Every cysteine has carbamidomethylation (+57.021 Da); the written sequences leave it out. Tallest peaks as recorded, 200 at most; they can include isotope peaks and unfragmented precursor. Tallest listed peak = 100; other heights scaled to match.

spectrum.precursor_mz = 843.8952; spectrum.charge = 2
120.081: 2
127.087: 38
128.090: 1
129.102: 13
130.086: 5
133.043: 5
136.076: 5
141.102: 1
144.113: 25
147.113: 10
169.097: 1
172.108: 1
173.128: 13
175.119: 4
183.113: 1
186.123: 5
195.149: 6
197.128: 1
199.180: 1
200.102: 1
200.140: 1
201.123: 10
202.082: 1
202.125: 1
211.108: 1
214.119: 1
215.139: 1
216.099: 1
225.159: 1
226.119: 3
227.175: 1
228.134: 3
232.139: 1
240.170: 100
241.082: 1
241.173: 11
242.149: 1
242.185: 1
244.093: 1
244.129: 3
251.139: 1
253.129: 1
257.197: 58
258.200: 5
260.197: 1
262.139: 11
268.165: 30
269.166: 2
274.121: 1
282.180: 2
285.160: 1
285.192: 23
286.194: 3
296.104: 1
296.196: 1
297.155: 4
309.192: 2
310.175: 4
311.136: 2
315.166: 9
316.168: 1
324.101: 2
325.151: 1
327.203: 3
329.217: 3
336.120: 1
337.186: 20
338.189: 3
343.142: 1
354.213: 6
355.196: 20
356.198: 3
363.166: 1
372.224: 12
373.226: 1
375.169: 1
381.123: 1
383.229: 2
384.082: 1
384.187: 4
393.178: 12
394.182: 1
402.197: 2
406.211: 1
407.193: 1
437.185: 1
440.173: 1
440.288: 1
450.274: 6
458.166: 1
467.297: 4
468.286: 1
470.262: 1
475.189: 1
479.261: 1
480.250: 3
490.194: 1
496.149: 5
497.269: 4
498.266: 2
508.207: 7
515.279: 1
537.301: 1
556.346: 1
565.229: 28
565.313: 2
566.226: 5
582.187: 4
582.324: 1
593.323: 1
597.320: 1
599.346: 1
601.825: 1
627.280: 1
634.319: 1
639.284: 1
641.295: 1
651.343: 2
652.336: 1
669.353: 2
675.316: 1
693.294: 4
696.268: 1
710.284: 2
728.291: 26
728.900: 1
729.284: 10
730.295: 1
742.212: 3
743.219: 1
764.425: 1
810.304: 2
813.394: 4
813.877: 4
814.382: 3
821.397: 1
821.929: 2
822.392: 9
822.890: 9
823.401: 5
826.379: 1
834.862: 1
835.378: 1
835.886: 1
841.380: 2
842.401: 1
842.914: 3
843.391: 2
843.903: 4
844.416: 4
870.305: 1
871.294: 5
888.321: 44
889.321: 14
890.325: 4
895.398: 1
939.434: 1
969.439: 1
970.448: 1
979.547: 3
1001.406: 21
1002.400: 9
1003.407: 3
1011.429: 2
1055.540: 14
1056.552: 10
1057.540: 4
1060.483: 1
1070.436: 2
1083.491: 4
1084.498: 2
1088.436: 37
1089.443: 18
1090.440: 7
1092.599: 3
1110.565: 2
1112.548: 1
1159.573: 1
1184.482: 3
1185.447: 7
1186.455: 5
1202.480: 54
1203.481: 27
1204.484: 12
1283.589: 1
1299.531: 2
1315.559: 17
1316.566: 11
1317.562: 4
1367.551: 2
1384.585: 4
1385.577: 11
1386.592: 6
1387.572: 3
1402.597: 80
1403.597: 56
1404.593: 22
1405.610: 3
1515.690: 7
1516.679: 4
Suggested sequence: [Carbamyl]-KISLNSLCYGDMDK (0.75) or K[Carbamyl]ISLNSLCYGDMDK (0.25)
Too few site-determining ions to place the modification firmly.
Protein's organism: Homo sapiens
Measured neutral mass: 1685.776 Da
Fragment assignments for the leading candidate: 147.11 y1, 262.14 y2, 393.18 y3, 508.21 y4, 565.23 y5, 728.29 y6, 888.32 y7, 1001.41 y8, 1088.44 y9, 1202.48 y10, 1315.56 y11, 1402.60 y12, 1515.69 y13, 172.11 b1, 285.19 b2, 372.22 b3, 599.35 b5, 480.25 b8++, 129.10 y1-H2O, 130.09 y1-NH3, 244.13 y2-H2O, 375.17 y3-H2O, 490.19 y4-H2O, 710.28 y6-H2O, 870.31 y7-H2O, 871.29 y7-NH3, 1070.44 y9-H2O, 1185.45 y10-NH3, 1384.59 y12-H2O, 1385.58 y12-NH3, 693.29 y12-NH3++, 268.17 b2-NH3, 354.21 b3-H2O, 355.20 b3-NH3, 467.30 b4-H2O, 468.29 b4-NH3, 582.32 b5-NH3, 669.35 b6-NH3, 144.11 a1, 257.20 a2, 835.38 parent-NH3++, 173.13 int. IS-CO, 183.11 int. IS-H2O, 200.14 int. LN-CO, 201.12 int. IS, 202.08 int. NS, 228.13 int. LN, 274.12 int. LC, 296.10 int. CY-CO, 297.16 int. SLN-H2O, 315.17 int. SLN, 324.10 int. CY, 336.12 int. YGD, 381.12 int. CYG, 402.20 int. SLNS, 437.19 int. LCY, 496.15 int. CYGD, 133.04 C(cam) immonium, 136.08 Y immonium, 202.13 int. IS isotope, 258.20 a2 isotope, 269.17 b2-NH3 isotope, 286.19 b2 isotope, 316.17 int. SLN isotope, 356.20 b3-NH3 isotope, 373.23 b3 isotope, 394.18 y3 isotope, 835.89 parent-NH3++ isotope, 889.32 y7 isotope, 890.33 y7 2nd isotope, 1089.44 y9 isotope, 1090.44 y9 2nd isotope, 1186.46 y10-NH3 isotope, 1203.48 y10 isotope, 1204.48 y10 2nd isotope, 1316.57 y11 isotope, 1317.56 y11 2nd isotope, 1403.60 y12 isotope, 1404.59 y12 2nd isotope

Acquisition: This one is from Homo sapiens. Conditions of this sample: strain: LoVo. Method used for fragmentation: HCD.